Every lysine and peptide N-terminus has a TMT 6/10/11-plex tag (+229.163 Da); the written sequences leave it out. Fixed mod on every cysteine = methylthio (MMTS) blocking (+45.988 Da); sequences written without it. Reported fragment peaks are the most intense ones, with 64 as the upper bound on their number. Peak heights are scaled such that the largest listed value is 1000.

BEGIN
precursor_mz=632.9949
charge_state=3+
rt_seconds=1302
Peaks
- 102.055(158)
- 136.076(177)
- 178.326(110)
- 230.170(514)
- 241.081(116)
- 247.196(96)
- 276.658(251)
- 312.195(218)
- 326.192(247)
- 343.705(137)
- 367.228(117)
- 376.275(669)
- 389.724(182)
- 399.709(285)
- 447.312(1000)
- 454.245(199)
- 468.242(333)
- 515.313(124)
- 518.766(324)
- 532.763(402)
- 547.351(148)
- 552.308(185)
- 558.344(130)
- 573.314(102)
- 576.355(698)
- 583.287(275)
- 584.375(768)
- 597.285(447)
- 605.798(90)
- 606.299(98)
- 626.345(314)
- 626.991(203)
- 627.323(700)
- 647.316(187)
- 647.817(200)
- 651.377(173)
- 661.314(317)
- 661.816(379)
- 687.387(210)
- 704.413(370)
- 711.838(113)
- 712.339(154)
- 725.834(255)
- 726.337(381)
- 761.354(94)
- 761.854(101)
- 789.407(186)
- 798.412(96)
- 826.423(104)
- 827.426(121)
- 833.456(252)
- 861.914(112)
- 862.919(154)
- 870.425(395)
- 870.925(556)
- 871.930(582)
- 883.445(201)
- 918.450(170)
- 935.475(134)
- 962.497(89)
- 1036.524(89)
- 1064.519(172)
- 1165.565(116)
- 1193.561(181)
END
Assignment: REQYEEEQEAK (prob. 99%)
Chemical formula: C75[13C]8H131N19[15N]2O29
Monoisotopic mass: 1895.9631 Da
Mass error: -0.1 ppm
Intensity explained: 58%
Bond coverage: 7 of 10
Measured neutral mass: 1895.963 Da
Specificity: one end was not made by the enzyme
Order not shown by the fragments: R1-E2, Q3-E5
Peak labels: y1 = 376.28, y2 = 447.31, y3 = 576.36, y4 = 704.41, y5 = 833.46, y6 = 962.50, b2 = 515.31, b5 = 935.48, b5++ = 468.24, b6 = 1064.52, b6++ = 532.76, b7 = 1193.56, b7++ = 597.29, b8++ = 661.31, b9++ = 725.83, b10++ = 761.35, y3-H2O = 558.34, y4-NH3 = 687.39, y4-H2O++ = 343.71, b3-NH3 = 626.35, b4-NH3 = 789.41, b5-NH3 = 918.45, a6 = 1036.52, a7 = 1165.57, precursor-H2O+++ = 626.99, precursor-NH3+++ = 627.32, imm E = 102.06, imm Y = 136.08, intact tag = 230.17, b8++ isotope = 661.82, b9++ isotope = 726.34, b10++ isotope = 761.85

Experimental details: The analysed material came from Mus musculus. Proteolysis: trypsin. Source instrument: Orbitrap Fusion Lumos.